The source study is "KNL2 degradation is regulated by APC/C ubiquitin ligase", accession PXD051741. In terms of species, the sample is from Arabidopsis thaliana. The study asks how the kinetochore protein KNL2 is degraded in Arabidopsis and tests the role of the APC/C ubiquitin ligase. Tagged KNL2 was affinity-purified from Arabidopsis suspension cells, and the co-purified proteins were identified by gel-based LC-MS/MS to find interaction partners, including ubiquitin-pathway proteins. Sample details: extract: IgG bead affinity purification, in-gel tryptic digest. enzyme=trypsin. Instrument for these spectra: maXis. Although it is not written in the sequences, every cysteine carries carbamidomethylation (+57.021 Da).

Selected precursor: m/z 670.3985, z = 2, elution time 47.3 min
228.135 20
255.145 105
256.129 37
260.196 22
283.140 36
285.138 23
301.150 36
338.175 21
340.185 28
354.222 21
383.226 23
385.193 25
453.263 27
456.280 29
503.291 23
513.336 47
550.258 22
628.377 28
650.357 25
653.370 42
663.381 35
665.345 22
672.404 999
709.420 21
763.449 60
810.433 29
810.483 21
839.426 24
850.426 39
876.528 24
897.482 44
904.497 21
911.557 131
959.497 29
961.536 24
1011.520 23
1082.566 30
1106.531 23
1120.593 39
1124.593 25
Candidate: NSVKPELLQALK 35%; or something unlisted 65%
Precursor neutral mass: 1338.782 Da
Peak annotations: [(260.196, "y(2)"), (283.140, "b(3)-H2O"), (301.150, "b(3)"), (456.280, "y(8) 2+"), (911.557, "y(8)")]